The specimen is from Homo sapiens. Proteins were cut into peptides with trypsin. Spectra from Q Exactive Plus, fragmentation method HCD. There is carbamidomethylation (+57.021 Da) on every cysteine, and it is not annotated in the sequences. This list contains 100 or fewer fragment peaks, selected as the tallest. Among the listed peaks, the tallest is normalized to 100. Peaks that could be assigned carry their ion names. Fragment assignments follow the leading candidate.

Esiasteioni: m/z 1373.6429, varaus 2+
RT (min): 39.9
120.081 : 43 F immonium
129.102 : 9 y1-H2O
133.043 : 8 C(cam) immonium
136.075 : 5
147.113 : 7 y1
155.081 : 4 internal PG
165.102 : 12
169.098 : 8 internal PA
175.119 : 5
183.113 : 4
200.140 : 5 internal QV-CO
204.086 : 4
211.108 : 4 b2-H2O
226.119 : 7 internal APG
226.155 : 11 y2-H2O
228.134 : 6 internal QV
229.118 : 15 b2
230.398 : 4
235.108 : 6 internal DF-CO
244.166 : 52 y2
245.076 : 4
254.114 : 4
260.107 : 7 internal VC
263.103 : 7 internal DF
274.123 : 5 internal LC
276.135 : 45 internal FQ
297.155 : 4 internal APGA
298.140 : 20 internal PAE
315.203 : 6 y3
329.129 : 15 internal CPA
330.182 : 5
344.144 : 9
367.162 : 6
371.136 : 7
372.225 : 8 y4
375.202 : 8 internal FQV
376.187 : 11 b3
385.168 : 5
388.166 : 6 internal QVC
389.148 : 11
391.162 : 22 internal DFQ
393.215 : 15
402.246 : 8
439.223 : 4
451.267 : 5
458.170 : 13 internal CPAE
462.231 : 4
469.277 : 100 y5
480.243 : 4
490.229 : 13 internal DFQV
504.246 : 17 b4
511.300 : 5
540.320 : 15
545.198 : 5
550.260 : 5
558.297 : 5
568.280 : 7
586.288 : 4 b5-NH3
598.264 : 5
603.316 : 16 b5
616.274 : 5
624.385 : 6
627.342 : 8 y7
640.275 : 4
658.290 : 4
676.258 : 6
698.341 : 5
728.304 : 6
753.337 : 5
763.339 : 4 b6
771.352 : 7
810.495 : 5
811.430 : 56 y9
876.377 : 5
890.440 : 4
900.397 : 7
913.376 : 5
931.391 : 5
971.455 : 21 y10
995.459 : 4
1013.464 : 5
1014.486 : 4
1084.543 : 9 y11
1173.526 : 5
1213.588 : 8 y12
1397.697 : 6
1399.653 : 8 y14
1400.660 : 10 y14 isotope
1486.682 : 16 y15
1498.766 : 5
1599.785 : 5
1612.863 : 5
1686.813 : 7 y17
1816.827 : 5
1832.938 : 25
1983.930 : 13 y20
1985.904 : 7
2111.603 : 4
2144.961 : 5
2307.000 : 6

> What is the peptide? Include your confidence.
LDFQVCPAESLSGEELCPSSAPGAPK (confident)

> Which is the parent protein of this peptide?
Caspase recruitment domain-containing protein 10 (CARD10, Q9BWT7), residues 871 to 896.

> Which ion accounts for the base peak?
m/z 469.277 is assigned as y5, that is, the last 5 residues (PGAPK), charge 1+.

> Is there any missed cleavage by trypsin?
No, none.